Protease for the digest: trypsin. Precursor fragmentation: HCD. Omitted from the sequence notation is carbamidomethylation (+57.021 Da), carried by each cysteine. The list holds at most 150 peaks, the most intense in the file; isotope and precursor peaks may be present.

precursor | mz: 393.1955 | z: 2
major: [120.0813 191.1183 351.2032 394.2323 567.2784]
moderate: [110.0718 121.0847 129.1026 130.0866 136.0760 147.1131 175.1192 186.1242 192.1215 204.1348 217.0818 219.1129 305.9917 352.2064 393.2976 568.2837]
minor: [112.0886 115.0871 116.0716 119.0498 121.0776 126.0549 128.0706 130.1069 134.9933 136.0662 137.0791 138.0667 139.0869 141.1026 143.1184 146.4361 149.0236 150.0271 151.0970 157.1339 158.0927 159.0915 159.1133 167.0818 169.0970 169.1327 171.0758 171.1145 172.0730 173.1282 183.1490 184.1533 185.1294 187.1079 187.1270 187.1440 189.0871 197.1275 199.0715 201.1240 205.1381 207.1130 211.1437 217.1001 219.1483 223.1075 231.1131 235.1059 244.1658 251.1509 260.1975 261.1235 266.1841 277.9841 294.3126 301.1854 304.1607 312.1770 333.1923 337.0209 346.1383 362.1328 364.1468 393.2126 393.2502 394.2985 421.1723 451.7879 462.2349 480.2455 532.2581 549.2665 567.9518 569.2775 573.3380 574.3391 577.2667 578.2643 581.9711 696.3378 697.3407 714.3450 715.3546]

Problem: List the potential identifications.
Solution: AFSQ(+0.98)FGK
Estimated confidence: very high

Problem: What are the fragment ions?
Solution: imm. F = 120.0813, imm. F 13C = 121.0847, y1-H2O = 129.1026, y1-NH3 = 130.0866, y1-H2O 13C = 130.1069, y1 = 147.1131, y2-H2O = 186.1242, y2-NH3 = 187.1079, y2-H2O 13C = 187.1270, internal SQ(+0.98)-CO = 189.0871, a2 = 191.1183, a2 13C = 192.1215, internal SQ(+0.98)-H2O = 199.0715, y2 = 204.1348, y2 13C = 205.1381, internal FS-CO = 207.1130, internal SQ(+0.98) = 217.0818, b2 = 219.1129, internal FS = 235.1059, y3-H2O = 333.1923, y3 = 351.2032, y3 13C = 352.2064, internal SQ(+0.98)FG = 421.1723, y4-H2O = 462.2349, y4 = 480.2455, y5-H2O = 549.2665, y5 = 567.2784, y5 13C = 568.2837, y6-H2O = 696.3378, y6-H2O 13C = 697.3407, y6 = 714.3450, y6 13C = 715.3546